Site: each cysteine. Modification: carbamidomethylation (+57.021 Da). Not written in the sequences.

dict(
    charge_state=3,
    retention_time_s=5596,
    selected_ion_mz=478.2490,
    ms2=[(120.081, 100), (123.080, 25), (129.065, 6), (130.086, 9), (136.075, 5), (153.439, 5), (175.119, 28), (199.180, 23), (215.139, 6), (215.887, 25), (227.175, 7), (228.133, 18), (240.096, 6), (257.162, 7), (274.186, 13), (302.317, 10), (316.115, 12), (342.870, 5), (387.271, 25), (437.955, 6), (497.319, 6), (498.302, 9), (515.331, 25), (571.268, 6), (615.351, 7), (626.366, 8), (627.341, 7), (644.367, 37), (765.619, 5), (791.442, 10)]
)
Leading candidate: LNVDEAFEQLVR
ID confidence: very likely, 90%
Modifications: none
Molecular formula: C63H101N17O21
Calculated monoisotopic mass: 1431.7358 Da
Protein's organism: Mus musculus
Peak assignments: y1 (175.119) | y2 (274.186) | y3 (387.271) | y4 (515.331) | y5 (644.367) | y6 (791.442) | b2 (228.133) | b5 (571.268) | y2-17 (257.162) | y4-18 (497.319) | y4-17 (498.302) | y5-18 (626.366) | y5-17 (627.341) | int DEA (316.115) | imm(F) (120.081)

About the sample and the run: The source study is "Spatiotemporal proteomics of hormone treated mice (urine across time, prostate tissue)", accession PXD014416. The biological source of the sample is Mus musculus. The sample: material: prostate; treatment: untreated; time: 8 weeks. Proteins were proteolysed with trypsin. Tandem mass spectra were obtained on Q Exactive by means of HCD fragmentation.